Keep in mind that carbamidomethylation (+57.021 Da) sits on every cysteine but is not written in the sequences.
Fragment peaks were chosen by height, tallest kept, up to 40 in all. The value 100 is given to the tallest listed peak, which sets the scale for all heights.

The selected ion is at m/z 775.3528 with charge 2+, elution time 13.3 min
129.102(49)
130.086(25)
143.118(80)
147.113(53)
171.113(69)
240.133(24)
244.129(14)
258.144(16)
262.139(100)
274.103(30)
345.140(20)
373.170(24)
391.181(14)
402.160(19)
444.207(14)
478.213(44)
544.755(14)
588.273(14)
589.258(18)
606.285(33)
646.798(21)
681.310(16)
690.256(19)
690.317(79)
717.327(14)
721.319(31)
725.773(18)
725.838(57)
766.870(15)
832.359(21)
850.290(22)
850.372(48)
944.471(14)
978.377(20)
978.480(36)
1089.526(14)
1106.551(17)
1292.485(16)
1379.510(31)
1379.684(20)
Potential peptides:
  VASGEQKEDQSEDK | 99%
Molecular formula: C61H100N18O29
Theoretical neutral mass: 1548.6904 Da
Mass error: +0.4 ppm
Bonds covered: 7 of 13
Species: Homo sapiens
Observed mass: 1548.691 Da
Order not fixed by the main ion series: V1-A2, G4-E5, Q6-Q10
Assigned peaks: y1 (147.113) | y2 (262.139) | y3 (391.181) | y4 (478.213) | b2 (171.113) | b3 (258.144) | b5 (444.207) | y1-18 (129.102) | y1-17 (130.086) | y2-18 (244.129) | y3-18 (373.170) | b3-18 (240.133) | a2 (143.118) | int(SGE) (274.103) | int(QSE) (345.140) | int(SGEQ) (402.160)

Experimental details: Taxonomy: Homo sapiens. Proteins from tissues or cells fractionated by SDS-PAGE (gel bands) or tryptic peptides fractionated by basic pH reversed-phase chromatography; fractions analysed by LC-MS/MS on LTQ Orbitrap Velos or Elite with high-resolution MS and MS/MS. Conditions of this sample: clinical group: histologically normal; time: adult; material: gallbladder; extract: SDS-PAGE gel protein fractionation; method: gel fractionation, LTQ Orbitrap Elite; fraction: 01. The digest was prepared with trypsin. Frag. method: HCD.